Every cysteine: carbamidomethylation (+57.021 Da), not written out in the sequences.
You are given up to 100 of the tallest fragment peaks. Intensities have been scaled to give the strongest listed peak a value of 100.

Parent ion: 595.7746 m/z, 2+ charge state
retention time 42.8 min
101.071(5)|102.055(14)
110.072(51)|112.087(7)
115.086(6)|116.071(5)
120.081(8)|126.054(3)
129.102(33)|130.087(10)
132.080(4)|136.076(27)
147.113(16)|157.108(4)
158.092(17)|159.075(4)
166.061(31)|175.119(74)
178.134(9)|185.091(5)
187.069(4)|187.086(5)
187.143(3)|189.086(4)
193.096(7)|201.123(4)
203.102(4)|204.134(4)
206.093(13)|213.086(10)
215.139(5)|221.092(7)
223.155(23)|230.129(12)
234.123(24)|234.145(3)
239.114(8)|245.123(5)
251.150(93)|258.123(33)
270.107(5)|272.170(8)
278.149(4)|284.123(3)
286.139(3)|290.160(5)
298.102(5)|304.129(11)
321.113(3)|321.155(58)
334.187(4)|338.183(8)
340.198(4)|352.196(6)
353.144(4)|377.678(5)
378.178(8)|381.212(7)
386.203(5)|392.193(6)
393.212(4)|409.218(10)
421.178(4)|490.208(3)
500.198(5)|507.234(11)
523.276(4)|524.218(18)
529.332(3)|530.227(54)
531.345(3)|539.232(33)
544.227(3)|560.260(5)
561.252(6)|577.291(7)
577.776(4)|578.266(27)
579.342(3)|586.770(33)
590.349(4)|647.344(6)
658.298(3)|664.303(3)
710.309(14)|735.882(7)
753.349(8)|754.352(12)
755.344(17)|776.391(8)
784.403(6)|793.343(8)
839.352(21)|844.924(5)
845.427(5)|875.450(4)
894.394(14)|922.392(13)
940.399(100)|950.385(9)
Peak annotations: 175.119 is y1, 409.218 is y3, 710.309 is y6, 839.352 is y7, 940.399 is y8, 539.232 is y9(2+), 251.150 is b2, 352.196 is b3, 157.108 is y1-H2O, 158.092 is y1-NH3, 245.123 is y2-NH3, 392.193 is y3-NH3, 922.392 is y8-H2O, 530.227 is y9-H2O(2+), 334.187 is b3-H2O, 223.155 is a2, 586.770 is precursor-H2O(2+), 159.075 is internal-GE-CO, 187.069 is internal-GE, 239.114 is internal-HT, 102.055 is imm. E, 110.072 is imm. H, 112.087 is imm. R-NH3, 120.081 is imm. F
Leading candidate: LHTES(fo)GEFSR
Estimated probability: 0.85
Competing matches: none of these, probability 0.15
Calculated monoisotopic mass: 1189.5364 Da
Precursor error: -1.4 ppm
Bonds covered: 6 of 9
Protein: Myosin-4 (Myh4, Q5SX39)
Location: 1284-1293
Taxon: Mus musculus

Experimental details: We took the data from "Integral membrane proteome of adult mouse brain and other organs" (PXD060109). This one is from Mus musculus. Conditions of this sample: genotype: wild type; material: skeletal muscle; extract: integral membrane fraction (carbonate-extracted); time: adult. Proteolytic enzyme: trypsin.